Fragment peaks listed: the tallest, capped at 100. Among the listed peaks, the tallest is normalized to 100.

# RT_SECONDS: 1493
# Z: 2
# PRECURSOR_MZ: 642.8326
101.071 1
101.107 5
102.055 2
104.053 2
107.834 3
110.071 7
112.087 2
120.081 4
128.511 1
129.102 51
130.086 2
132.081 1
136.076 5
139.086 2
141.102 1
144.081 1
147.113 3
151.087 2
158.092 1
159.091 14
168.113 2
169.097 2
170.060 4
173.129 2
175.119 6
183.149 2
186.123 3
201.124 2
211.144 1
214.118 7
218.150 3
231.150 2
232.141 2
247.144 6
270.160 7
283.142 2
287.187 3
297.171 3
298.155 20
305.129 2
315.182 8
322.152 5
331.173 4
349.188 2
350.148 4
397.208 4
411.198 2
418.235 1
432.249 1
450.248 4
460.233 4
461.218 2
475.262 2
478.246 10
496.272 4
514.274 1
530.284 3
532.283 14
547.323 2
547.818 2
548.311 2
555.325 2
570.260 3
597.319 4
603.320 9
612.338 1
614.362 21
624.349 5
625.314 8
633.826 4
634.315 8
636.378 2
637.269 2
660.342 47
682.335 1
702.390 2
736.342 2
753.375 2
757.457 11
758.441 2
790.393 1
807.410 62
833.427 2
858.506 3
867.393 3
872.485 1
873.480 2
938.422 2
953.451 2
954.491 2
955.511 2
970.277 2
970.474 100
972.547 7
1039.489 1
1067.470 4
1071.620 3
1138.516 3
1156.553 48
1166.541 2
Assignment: KWYFGAGGSVGR 90%
Modifications: none | Molecular formula: C60H85N17O15 | Calculated mass: 1283.6411 Da | Mass error: +7.4 ppm | Intensity explained: 62% | Bond coverage: 9 of 11 | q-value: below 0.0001 | Observed mass: 1283.651 Da | Stretches of unproven order: G8-V10
Identified fragments: 101.107 = a1+, 112.087 = immonium R-NH3, 120.081 = immonium F, 136.076 = immonium Y, 158.092 = y1-NH3+, 159.091 = immonium W, 175.119 = y1+, 232.141 = y2+, 287.187 = a2+, 297.171 = b2-H2O+, 298.155 = b2-NH3+, 315.182 = b2+, 350.148 = internal-WY, 450.248 = a3+, 460.233 = b3-H2O+, 461.218 = b3-NH3+, 475.262 = y5+, 478.246 = b3+, 514.274 = y6-H2O+, 532.283 = y6+, 597.319 = a4+, 603.320 = y7+, 625.314 = b4+, 633.826 = prec-H2O++, 634.315 = prec-NH3++, 660.342 = y8+, 682.335 = b5+, 736.342 = b6-NH3+, 753.375 = b6+, 807.410 = y9+, 953.451 = y10-NH3+, 970.474 = y10+, 1156.553 = y11+
Probable second peptide in the scan: VNVNTPITITGR (2+, m/z 642.87): 214.118 = b2+, 547.323 = y5+, 757.457 = y7+, 858.506 = y8+, 972.547 = y9+, 1071.620 = y10+

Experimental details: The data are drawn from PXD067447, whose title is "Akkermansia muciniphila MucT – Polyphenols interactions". The biological source of the sample is Akkermansia muciniphila ATCC BAA-835. Conditions of this sample: strain: MucT (ATCC BAA-835); material: cells; medium: basal medium; treatment: vehicle control; time: 21 h. The protease used was trypsin. Spectra were acquired by HCD fragmentation; the instrument was Orbitrap Exploris 480.